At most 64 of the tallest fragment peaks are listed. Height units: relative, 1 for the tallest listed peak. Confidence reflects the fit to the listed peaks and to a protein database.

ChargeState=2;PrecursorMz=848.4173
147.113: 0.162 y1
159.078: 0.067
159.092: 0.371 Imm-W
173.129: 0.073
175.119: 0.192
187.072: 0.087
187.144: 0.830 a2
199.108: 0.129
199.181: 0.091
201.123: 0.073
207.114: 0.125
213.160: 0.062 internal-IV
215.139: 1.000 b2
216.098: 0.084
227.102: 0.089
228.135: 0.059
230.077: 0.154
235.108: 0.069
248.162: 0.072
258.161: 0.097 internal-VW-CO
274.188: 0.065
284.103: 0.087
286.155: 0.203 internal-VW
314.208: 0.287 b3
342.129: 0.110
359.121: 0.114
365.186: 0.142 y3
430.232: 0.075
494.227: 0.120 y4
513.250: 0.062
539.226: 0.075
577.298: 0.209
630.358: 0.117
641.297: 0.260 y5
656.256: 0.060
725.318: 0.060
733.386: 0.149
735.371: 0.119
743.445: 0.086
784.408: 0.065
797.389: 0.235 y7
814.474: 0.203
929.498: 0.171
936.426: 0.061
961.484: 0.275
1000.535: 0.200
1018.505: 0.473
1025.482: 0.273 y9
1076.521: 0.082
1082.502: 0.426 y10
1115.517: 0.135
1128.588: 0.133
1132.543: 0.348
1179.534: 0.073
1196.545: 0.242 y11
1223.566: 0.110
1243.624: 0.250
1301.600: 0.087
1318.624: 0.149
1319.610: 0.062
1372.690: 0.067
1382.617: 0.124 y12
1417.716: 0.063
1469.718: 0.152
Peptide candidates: {"TIVWNGPMGVFEMSK": "confident, 99%"}
Modified residues: none
Elemental formula: C77H118N18O21S2
Theoretical neutral mass: 1694.8160 Da
Neutral mass: 1694.820 Da
Order not fixed by the main ion series: T1-I2, P7-M8, G9-V10, M13-S14

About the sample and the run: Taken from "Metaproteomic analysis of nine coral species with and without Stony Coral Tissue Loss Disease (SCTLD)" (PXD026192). Protein digestion was performed with trypsin. Run on Orbitrap Fusion Lumos.